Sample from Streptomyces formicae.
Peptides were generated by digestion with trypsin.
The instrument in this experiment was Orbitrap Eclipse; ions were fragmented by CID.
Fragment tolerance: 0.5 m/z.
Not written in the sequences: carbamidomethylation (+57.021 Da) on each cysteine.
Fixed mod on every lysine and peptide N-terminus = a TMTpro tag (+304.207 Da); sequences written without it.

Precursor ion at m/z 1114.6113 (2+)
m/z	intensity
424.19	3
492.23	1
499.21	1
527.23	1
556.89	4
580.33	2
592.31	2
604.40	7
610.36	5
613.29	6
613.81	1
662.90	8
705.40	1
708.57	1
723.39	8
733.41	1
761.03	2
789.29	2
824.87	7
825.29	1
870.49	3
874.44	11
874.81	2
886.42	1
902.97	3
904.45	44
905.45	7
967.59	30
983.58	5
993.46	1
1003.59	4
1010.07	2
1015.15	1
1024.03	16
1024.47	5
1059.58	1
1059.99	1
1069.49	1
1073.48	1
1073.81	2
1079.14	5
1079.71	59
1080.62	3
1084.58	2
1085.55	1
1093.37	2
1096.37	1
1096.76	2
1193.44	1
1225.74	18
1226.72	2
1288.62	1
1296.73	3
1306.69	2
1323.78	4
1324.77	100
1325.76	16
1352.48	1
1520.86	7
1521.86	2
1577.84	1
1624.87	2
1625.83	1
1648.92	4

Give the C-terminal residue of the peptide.
Tyrosine (Y).

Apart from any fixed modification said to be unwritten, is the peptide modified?
No modification to report.

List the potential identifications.
ALDEHLELVPVGAVGELY
Chance of being right: 99%

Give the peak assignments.
424.19 -> y3; 580.33 -> y5; 604.40 -> b3; 662.90 -> b9++; 870.49 -> b5; 874.44 -> b14++; 904.45 -> y9; 905.45 -> y9 13C; 967.59 -> b16++; 983.58 -> b6; 1003.59 -> y10; 1024.03 -> b17++; 1225.74 -> b8; 1226.72 -> b8 13C; 1296.73 -> a9; 1324.77 -> b9; 1325.76 -> b9 13C; 1520.86 -> b11; 1521.86 -> b11 13C; 1624.87 -> y15; 1625.83 -> y15 13C; 1648.92 -> b13

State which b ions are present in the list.
b3, b5, b6, b8, b9, b11, b13, b14, b16 and b17.

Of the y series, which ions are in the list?
y3, y5, y9, y10 and y15.

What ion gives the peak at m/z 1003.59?
m/z 1003.59 is identified as y10, representing the last 10 residues (VPVGAVGELY), charge 1+.

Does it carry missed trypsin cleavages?
No, none.